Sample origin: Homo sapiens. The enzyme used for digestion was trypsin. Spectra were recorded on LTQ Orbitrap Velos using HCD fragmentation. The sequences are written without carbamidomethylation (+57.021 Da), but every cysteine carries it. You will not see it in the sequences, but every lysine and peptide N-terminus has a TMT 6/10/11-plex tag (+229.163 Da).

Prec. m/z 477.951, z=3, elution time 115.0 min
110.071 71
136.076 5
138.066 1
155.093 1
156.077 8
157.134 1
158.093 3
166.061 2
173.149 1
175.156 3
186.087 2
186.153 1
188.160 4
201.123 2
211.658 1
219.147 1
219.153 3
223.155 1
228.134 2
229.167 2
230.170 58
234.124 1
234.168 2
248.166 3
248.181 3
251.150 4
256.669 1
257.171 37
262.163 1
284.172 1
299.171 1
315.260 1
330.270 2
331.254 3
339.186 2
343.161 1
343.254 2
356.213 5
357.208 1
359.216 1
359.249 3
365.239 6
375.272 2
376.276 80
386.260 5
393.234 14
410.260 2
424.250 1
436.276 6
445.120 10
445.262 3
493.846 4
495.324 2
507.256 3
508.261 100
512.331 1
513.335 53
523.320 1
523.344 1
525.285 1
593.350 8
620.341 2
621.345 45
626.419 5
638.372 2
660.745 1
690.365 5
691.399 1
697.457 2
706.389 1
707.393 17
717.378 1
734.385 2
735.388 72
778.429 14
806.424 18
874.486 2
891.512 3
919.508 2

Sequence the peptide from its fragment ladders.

Precursor: m/z 477.951; charge: 3+; neutral mass: 1430.831 Da.

y ladder from the C-terminus, baseline water + proton = 19.018:
y1 376.276: +357.258 = K(+229.16)
y2 513.335: +137.059 = H
y3 626.419: +113.084 = L/I
y4 697.457: +71.038 = A
From the final y ion to the whole peptide (MH+): 734.38 = an unresolved gap

b series, read from the N-terminus, beginning at a proton (1.007):
b1 393.234: +392.227 = Y with the terminal +229.16
b2 508.261: +115.027 = D
b3 621.345: +113.084 = L/I
b4 735.388: +114.043 = N
b5 806.424: +71.036 = A
b6 919.508: +113.084 = L/I
Gap between the last b ion and the whole peptide (MH+, less water): 494.32 = a gap, perhaps H + K(+229.16)

Record: peptide YDLNALHK, matched; mass 1430.829 Da, calculated. The steps do not tell L from I, so the letters chosen there are not shown by the ladders.

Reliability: 99%
Explained peaks: imm H at 110.071; imm Y at 136.076; int. NA-CO at 158.093; int. NA at 186.087; int. LH-CO at 223.155; int. LN at 228.134; cleaved tag at 230.170; int. LH at 251.150; y2^2 at 257.171; int. LNA at 299.171; int. DLN at 343.161; y1-NH3 at 359.249; a1 at 365.239; y1 at 376.276; b1 at 393.234; y2-H2O at 495.324; b2 at 508.261; y2 at 513.335; a3 at 593.350; b3 at 621.345; y3 at 626.419; y4 at 697.457; a4 at 707.393; b4-H2O at 717.378; b4 at 735.388; a5 at 778.429; b5 at 806.424; a6 at 891.512; b6 at 919.508